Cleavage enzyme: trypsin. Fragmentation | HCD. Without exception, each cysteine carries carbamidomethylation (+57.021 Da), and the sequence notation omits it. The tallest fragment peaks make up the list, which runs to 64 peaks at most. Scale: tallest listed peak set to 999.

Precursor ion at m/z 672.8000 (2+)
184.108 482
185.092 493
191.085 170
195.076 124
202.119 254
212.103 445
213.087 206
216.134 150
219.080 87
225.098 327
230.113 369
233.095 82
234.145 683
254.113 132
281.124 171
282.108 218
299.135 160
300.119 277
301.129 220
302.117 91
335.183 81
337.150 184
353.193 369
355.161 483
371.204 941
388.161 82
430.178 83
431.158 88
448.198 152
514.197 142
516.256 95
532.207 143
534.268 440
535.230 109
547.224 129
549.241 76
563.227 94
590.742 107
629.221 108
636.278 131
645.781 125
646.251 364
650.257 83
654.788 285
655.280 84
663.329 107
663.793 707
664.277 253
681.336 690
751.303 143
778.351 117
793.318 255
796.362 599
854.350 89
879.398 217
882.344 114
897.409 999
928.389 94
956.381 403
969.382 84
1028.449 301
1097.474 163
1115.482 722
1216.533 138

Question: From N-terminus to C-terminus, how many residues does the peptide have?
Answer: Number of residues: 11.

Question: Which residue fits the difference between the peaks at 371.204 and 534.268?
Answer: The match is tyrosine (Y): gap 163.064, residue mass 163.063.

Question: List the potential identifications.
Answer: QTSMTDFYHSK (0.99)

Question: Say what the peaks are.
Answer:
mz,ion
897.409,y7
371.204,y3
1115.482,y9
663.793,precursor-H2O++
681.336,y5
234.145,y2
796.362,y6
212.103,b2-H2O
534.268,y4
956.381,b8-H2O
353.193,y3-H2O
230.113,b2
646.251,b6-H2O
225.098,internal HS
1028.449,y8
300.119,b3-NH3
793.318,b7-H2O
202.119,a2
301.129,internal YH
879.398,y7-H2O
213.087,b2-NH3
191.085,internal SM-CO
1097.474,y9-H2O
299.135,b3-H2O
448.198,internal FYH
216.134,y2-H2O
532.207,b5-NH3
1216.533,y10
547.224,b9-H2O++
778.351,y6-H2O
535.230,internal FYHS
590.742,b10-H2O++
663.329,y5-H2O
516.256,y4-H2O
563.227,internal DFYH
431.158,b4-NH3
219.080,internal SM
430.178,b4-H2O
233.095,internal MT
388.161,internal YHS

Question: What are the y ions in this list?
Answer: y2, y3, y4, y5, y6, y7, y8, y9 and y10.

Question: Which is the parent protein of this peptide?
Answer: Cyclin-dependent kinase inhibitor 1 (CDKN1A, P38936), residues 144 to 154.

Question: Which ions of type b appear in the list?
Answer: b2.

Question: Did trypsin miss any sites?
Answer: None were missed.